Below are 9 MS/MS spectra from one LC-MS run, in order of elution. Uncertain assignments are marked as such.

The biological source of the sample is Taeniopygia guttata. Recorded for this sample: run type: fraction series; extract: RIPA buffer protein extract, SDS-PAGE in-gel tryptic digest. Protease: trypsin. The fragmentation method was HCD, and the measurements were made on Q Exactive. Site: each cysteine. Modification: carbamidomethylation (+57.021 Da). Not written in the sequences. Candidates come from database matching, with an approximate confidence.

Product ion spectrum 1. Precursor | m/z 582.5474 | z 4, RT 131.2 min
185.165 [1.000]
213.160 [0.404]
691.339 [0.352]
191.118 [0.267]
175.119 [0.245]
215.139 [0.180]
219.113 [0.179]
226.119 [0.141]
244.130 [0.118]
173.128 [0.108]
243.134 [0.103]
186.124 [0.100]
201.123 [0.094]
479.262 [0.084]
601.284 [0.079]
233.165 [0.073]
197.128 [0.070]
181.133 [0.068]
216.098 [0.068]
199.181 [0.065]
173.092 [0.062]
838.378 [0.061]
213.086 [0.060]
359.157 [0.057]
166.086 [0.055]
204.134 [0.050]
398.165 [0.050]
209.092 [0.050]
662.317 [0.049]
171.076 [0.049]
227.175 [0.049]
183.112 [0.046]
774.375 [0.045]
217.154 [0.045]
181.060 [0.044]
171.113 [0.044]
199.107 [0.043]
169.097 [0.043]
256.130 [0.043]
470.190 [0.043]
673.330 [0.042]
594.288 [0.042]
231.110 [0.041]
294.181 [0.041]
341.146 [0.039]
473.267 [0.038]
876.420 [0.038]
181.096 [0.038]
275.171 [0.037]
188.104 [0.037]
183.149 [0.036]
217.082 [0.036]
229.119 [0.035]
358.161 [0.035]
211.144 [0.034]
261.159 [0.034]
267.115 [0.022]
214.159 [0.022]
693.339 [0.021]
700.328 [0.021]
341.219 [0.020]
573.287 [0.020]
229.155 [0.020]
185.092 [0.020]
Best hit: AFIGKPAPDFTATAVM[+15.9949]PDGQFK via the M+2 peak, 90%
Interpreted peaks: y2 +FK at 294.18; y4 +GQ at 479.26; y5 +D at 594.29; y6 +P at 691.34; y7 +M[+15.9949] at 838.38; b2 +AF at 219.11; y6-18 at 673.33; y7-64 at 774.38; a2 at 191.12

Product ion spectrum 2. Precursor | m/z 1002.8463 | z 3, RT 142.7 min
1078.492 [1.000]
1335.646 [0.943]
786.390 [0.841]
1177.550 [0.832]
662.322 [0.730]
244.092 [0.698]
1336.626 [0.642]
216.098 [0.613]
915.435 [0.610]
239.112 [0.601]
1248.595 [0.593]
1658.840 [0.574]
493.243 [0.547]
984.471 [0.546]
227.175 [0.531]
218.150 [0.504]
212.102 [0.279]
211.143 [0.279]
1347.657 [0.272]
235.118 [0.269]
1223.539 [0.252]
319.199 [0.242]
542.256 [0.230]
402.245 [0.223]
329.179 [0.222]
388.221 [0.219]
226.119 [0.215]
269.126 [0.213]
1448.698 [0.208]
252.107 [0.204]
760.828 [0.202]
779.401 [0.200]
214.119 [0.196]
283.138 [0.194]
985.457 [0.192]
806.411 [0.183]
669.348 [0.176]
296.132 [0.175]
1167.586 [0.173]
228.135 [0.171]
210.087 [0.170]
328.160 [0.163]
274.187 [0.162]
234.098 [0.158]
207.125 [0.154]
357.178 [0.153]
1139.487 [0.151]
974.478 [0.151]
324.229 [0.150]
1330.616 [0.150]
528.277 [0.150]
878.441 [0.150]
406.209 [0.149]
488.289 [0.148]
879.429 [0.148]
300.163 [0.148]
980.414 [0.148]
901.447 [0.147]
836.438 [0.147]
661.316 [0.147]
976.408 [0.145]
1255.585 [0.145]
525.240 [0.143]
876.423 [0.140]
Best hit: GADINAPDKHNITPLLSAVYEGHVSCVK via the M+1 peak, 90%
Interpreted peaks: y3 +CVK at 406.21; y4 +S at 493.24; y7 +GHV at 786.39; y8 +E at 915.44; y9 +Y at 1078.49; y10 +V at 1177.55; y11 +A at 1248.60; y12 +S at 1335.65; y13 +L at 1448.70; y15 +PL at 1658.84; b3 +GAD at 244.09; b4 +I at 357.18; b6 +NA at 542.26; b13 at 1347.66; b15^2 +PL at 779.40; b13-17 at 1330.62; a3 at 216.10; a4 at 329.18; internal-PL at 211.14; internal-LL at 227.18; internal-IN at 228.14; internal-HN at 252.11; internal-NAP at 283.14; internal-PLL at 324.23

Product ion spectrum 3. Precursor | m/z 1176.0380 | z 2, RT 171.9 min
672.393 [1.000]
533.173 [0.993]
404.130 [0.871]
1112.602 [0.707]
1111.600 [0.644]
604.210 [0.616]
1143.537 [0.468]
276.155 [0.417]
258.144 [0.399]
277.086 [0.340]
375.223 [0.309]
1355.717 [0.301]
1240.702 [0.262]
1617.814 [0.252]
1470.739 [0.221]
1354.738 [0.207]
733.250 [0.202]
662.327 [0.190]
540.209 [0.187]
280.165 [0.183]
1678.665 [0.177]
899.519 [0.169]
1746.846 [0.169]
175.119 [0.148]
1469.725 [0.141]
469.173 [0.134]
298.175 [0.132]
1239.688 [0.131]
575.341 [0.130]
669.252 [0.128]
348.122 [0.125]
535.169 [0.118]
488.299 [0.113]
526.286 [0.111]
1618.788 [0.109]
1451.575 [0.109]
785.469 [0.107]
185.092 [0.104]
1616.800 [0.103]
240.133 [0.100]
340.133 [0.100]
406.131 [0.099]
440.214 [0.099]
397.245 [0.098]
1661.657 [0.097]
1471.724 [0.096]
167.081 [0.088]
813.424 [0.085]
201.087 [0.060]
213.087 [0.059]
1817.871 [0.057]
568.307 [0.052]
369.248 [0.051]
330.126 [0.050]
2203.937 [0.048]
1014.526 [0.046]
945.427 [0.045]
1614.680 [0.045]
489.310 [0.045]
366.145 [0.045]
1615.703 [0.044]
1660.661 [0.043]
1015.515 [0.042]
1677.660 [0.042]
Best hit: not identified

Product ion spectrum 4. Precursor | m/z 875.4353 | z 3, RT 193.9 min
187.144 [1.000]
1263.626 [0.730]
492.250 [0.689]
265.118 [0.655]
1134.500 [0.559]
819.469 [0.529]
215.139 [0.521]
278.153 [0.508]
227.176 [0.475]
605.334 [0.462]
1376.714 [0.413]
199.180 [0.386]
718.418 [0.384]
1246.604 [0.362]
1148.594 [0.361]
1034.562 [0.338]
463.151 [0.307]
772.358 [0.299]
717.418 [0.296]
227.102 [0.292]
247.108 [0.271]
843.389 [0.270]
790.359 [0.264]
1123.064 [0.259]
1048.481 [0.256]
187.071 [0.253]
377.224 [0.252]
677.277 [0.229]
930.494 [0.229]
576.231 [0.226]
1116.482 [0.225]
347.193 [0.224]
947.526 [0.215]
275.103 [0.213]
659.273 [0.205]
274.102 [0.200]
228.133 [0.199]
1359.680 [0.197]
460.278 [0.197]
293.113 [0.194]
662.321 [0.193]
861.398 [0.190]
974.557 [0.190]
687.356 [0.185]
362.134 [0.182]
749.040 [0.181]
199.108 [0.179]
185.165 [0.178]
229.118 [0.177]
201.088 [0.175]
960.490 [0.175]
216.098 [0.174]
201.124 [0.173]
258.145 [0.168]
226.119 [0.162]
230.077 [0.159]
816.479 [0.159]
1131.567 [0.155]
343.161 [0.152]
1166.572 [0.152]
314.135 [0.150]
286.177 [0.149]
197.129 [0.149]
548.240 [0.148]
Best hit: TIAEM[+15.9949]DIASGEILDNSQTLLDVMK via the M+1 peak, 99%
Interpreted peaks: y2 +MK at 278.15; y3 +V at 377.22; y4 +D at 492.25; y5 +L at 605.33; y6 +L at 718.42; y7 +T at 819.47; y8 +Q at 947.53; y9 +S at 1034.56; y10 +N at 1148.59; y11 +D at 1263.63; y12 +L at 1376.71; b2 +TI at 215.14; b3 +A at 286.18; b6 +EM[+15.9949]D at 677.28; b7 +I at 790.36; b8 +A at 861.40; b11 +SGE at 1134.50; y8-17 at 930.49; y10-17 at 1131.57; y11-17 at 1246.60; y12-17 at 1359.68; b2-18 at 197.13; b6-18 at 659.27; b7-18 at 772.36; b8-18 at 843.39; b11-18 at 1116.48; a2 at 187.14; internal-GE at 187.07; internal-IL-28 at 199.18; internal-AE at 201.09; internal-DI-28 at 201.12; internal-SQ at 216.10; internal-IL at 227.18; internal-DI at 229.12; internal-DN at 230.08; internal-SGE at 274.10; internal-LDN at 343.16; internal-AEM[+15.9949]D at 463.15

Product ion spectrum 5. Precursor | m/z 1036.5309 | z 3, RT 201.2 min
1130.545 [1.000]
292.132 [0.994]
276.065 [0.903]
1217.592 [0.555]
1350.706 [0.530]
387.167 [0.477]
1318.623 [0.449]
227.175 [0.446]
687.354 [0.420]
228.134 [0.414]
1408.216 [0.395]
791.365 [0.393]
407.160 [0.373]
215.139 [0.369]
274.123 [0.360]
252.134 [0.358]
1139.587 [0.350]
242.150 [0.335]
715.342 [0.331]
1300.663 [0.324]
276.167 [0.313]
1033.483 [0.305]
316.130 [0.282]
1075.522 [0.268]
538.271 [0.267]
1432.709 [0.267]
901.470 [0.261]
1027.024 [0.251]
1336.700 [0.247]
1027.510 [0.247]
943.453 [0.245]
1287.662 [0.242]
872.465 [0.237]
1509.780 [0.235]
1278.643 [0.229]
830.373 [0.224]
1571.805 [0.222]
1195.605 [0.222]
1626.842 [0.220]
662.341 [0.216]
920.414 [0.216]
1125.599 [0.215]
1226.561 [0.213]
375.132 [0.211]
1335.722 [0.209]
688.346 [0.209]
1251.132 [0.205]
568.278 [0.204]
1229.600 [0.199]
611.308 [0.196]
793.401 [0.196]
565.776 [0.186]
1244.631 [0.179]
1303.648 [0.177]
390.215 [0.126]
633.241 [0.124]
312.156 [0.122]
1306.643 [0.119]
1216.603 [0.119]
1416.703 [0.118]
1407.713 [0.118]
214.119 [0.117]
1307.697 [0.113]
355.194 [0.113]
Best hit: IPGFTQFHFMVSSPLLSRPTEQVVDCI via the M+2 peak, 90%
Interpreted peaks: y2 +CI at 292.13; y3 +D at 407.16; y10 at 1216.60; y11 +S at 1303.65; y12 +L at 1416.70; y14 +PL at 1626.84; b9 at 1075.52; b9^2 at 538.27; b22^2 at 1251.13; b23^2 +V at 1300.66; b25^2 +VD at 1407.71; y2-18 at 274.12; y6-18 at 715.34; b25^2 M+1 at 1408.22

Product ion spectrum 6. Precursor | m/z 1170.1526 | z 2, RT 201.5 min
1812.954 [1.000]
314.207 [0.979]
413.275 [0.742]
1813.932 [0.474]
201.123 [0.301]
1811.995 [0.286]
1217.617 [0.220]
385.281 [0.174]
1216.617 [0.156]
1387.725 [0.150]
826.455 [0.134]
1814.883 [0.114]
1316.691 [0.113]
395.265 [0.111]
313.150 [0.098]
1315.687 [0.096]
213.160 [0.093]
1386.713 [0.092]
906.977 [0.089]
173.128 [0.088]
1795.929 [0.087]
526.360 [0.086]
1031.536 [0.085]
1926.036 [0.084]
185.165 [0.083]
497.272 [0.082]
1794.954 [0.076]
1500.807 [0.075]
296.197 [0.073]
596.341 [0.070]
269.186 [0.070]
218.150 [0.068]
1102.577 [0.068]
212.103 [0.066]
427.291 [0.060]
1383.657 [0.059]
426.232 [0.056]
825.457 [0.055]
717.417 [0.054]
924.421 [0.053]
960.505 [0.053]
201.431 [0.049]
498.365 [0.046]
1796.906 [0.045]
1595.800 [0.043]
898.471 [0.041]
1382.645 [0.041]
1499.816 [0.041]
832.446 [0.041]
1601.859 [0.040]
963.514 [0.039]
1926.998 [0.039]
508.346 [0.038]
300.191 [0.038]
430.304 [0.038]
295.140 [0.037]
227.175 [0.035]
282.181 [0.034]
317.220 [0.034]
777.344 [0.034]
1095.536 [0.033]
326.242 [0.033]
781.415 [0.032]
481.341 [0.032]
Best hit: SLLVIPN[+0.9840]TLAVNAAQDATDLVAK via the M+1 peak, 50% / SLLVIPNTLAVN[+0.9840]AAQDATDLVAK via the M+1 peak, 35%
Interpreted peaks under the best match: y2 +AK at 218.15; y3 +V at 317.22; y4 +L at 430.30; y7 +ATD at 717.42; y8 +D at 832.45; y9 +Q at 960.51; y10 +A at 1031.54; y11 +A at 1102.58; y12 +N at 1216.62; y13 +V at 1315.69; y14 +A at 1386.71; y15 +L at 1499.82; y18 +PN[+0.9840]T at 1812.95; y18^2 at 906.98; y19 +I at 1926.04; y19^2 at 963.51; b2 +SL at 201.12; b3 +L at 314.21; b4 +V at 413.28; b5 +I at 526.36; y3-17 at 300.19; y18-18 at 1794.95; y18-17 at 1795.93; y18-17^2 at 898.47; b3-18 at 296.20; b4-18 at 395.27; b5-18 at 508.35; a2 at 173.13; a4 at 385.28; a5 at 498.37; internal-LV-28 at 185.17; internal-LV at 213.16; internal-LL at 227.18; internal-LLV at 326.24; y12 M+1 at 1217.62; y13 M+1 at 1316.69; y14 M+1 at 1387.73; y15 M+1 at 1500.81

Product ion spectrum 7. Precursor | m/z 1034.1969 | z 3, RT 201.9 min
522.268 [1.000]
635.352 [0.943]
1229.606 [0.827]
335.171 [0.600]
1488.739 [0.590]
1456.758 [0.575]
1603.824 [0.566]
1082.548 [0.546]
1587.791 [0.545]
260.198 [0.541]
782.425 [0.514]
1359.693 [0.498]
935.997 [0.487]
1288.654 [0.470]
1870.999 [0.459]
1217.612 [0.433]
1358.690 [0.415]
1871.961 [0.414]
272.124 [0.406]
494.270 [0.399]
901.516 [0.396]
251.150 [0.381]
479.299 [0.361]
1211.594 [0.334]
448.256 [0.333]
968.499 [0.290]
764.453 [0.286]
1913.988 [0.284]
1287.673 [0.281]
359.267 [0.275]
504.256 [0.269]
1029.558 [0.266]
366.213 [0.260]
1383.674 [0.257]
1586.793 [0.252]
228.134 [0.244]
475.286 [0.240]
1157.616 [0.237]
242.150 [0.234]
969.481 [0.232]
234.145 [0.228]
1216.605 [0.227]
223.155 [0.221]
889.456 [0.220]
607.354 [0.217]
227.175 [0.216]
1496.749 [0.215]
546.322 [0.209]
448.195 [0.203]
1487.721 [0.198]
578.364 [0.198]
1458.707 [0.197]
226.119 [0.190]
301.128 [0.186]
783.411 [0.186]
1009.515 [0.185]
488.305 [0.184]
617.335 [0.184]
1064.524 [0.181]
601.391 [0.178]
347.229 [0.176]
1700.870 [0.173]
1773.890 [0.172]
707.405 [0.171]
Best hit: EAALHIFWNFPGIFGNQQQHYLEVIK via the M+1 peak, 99%
Interpreted peaks: y2 +IK at 260.20; y3 +V at 359.27; y4 +E at 488.31; y5 +L at 601.39; y6 +Y at 764.45; y7 +H at 901.52; y8 +Q at 1029.56; y9 +Q at 1157.62; y12 +GNQ at 1456.76; y13 +F at 1603.82; y16 +PGI at 1871.00; y16^2 at 936.00; y17^2 +F at 1009.52; b3 +EAA at 272.12; b5 +LH at 522.27; b6 +I at 635.35; b7 +F at 782.43; b8 +W at 968.50; b9 +N at 1082.55; b10 +F at 1229.61; b12 +PG at 1383.67; b13 +I at 1496.75; b15 +FG at 1700.87; y13-17 at 1586.79; b5-18 at 504.26; b6-18 at 617.34; b9-18 at 1064.52; b10-18 at 1211.59; a5 at 494.27; a6 at 607.35; internal-LH-28 at 223.16; internal-LH at 251.15; internal-WN at 301.13; internal-FWN at 448.20; y13-17 M+1 at 1587.79

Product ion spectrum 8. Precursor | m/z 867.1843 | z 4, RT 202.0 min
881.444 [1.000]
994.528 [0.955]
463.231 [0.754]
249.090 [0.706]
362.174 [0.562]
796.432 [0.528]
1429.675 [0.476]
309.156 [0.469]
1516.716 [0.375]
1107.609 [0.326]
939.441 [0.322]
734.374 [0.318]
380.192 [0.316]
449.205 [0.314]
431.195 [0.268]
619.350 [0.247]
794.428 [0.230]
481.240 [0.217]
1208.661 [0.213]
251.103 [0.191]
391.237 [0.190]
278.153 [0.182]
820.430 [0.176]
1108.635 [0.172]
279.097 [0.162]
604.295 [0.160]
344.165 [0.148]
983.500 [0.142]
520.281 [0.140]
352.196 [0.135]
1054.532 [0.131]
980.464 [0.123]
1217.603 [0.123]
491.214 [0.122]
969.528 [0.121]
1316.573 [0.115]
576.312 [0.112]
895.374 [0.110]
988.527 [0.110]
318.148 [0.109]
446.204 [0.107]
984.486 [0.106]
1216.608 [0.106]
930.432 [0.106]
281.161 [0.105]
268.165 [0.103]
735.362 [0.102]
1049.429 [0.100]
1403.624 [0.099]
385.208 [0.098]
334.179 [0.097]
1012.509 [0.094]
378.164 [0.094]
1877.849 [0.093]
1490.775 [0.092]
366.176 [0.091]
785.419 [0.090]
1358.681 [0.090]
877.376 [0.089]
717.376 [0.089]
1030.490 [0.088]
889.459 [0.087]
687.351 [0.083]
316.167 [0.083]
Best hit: M[+15.9949]TISPDYAYGSTGHPGIIPPNATLIFDVELMK via the M+1 peak, 90%
Interpreted peaks: y2 +MK at 278.15; y3 +L at 391.24; y4 +E at 520.28; y5 +V at 619.35; y6 +D at 734.37; y7 +F at 881.44; y8 +I at 994.53; y9 +L at 1107.61; y10 +T at 1208.66; y13 +PNA at 1490.78; y14^2 +P at 794.43; b2 +M[+15.9949]T at 249.09; b3 +I at 362.17; b4 +S at 449.21; b18^2 at 939.44; y14-18^2 at 785.42; b3-18 at 344.17; b4-64 at 385.21; b4-18 at 431.20; b8-18 at 877.38; b18-18^2 at 930.43; a3 at 334.18; internal-DY-28 at 251.10; internal-PGI at 268.17; internal-DY at 279.10; internal-PPN at 309.16; internal-PPNA at 380.19; internal-PPNAT at 481.24; internal-FDVE at 491.21

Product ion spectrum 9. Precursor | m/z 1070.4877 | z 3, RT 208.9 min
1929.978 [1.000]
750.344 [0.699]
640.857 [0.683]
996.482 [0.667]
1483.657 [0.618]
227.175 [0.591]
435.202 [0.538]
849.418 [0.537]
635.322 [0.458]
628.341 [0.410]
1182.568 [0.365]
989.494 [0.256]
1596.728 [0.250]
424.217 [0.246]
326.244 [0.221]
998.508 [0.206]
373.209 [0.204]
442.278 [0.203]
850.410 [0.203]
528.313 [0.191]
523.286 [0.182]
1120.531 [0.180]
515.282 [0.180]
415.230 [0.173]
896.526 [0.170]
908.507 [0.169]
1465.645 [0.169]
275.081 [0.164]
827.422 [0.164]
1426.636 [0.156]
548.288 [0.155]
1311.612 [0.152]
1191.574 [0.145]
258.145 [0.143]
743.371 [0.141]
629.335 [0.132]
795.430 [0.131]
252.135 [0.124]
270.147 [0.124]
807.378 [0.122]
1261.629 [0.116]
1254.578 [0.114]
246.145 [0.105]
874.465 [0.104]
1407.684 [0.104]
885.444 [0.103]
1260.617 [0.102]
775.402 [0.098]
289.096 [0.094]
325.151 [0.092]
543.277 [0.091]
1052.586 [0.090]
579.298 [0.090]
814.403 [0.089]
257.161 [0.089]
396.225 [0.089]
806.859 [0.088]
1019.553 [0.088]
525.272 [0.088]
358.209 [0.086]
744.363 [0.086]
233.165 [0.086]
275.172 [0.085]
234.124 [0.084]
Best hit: ILVYNGDVDMACNFLGDEWFVDSLCQK via the M+1 peak, 98%
Interpreted peaks: y2 +QK at 275.17; y3 +C at 435.20; y4 +L at 548.29; y5 +S at 635.32; y6 +D at 750.34; y7 +V at 849.42; y8 +F at 996.48; y9 +W at 1182.57; y10 +E at 1311.61; y11 +D at 1426.64; y12 +G at 1483.66; y13 +L at 1596.73; b2 +IL at 227.18; b3 +V at 326.24; b7 at 775.40; b8 +V at 874.47; b9 +D at 989.49; b10 +M at 1120.53; b11 +A at 1191.57; b13 +CN at 1465.65; y2-18 at 257.16; y2-17 at 258.15; internal-CN at 275.08; internal-CQ at 289.10